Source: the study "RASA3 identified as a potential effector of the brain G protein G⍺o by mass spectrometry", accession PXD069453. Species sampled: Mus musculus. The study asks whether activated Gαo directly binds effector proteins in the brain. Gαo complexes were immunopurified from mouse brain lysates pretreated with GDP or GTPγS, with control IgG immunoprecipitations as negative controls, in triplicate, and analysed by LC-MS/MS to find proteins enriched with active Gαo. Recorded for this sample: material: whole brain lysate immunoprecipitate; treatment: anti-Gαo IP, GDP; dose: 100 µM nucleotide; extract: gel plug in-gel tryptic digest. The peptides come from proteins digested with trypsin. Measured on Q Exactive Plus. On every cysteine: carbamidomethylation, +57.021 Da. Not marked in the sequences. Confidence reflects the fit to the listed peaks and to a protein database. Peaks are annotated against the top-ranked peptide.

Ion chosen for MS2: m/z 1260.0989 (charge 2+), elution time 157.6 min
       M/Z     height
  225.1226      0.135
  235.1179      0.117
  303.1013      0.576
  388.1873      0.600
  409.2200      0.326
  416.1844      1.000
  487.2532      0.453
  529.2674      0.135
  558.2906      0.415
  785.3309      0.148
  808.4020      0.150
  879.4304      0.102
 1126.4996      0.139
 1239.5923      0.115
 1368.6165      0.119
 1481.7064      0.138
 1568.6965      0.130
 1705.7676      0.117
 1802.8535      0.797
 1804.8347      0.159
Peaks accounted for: {"235.12": "int. PH", "303.10": "b2", "388.19": "a3", "409.22": "y3", "416.18": "b3", "529.27": "b4", "785.33": "y6", "1126.50": "y9", "1239.59": "y10", "1368.62": "y11", "1481.71": "y12", "1705.77": "y14", "1802.85": "y15"}
Interpretation: (+42.01)-MELLSTPHSIEINNITCDSFR (99%)
Modified residues: acetylation on the N-terminus
Formula: C107H171N29O37S2
Calculated monoisotopic mass: 2518.1832 Da
Matched intensity: 74%
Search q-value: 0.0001
Protein: Phytanoyl-CoA hydroxylase-interacting protein (Phyhip, Q8K0S0)
Residues the ladder does not order: M1-E2, S5-T6, H8-S9, N13-I15, T16-D18, S19-R21